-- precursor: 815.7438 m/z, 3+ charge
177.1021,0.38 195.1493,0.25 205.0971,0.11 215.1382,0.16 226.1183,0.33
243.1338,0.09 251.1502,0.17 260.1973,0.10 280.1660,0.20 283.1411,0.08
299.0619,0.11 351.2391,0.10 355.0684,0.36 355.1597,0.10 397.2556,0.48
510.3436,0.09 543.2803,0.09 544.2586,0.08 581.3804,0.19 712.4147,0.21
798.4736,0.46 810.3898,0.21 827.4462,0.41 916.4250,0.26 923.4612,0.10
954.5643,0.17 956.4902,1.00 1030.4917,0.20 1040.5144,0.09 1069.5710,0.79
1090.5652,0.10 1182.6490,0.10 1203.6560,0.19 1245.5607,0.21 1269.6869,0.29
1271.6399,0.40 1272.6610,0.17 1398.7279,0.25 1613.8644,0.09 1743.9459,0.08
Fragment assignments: 260.1973: y2; 397.2556: y3; 510.3436: y4; 581.3804: y5; 712.4147: y6; 827.4462: y7; 956.4902: y8; 1069.5710: y9; 1182.6490: y10; 1269.6869: y11; 1398.7279: y12; 205.0971: b2; 544.2586: b6; 1245.5607: b13-18; 177.1021: a2; 215.1382: internal TI; 226.1183: internal PQ; 243.1338: internal IE; 251.1502: internal LH; 283.1411: internal GPQ
Possible peptides:
1) GFGGPQGTMTIESIIEDMALHLK	near certain, 99%
Formula: C107H173N27O34S2
Monoisotopic mass: 2444.2080 Da
Intensity explained: 60%
Backbone bonds with an ion: 13 of 22
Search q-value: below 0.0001
From protein: Xanthine dehydrogenase molybdopterin binding subunit (B9G79_06135, A0A1Z3N6T1)
Precursor neutral mass: 2444.210 Da

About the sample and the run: For digestion, trypsin was used. Tandem mass spectra were obtained by HCD.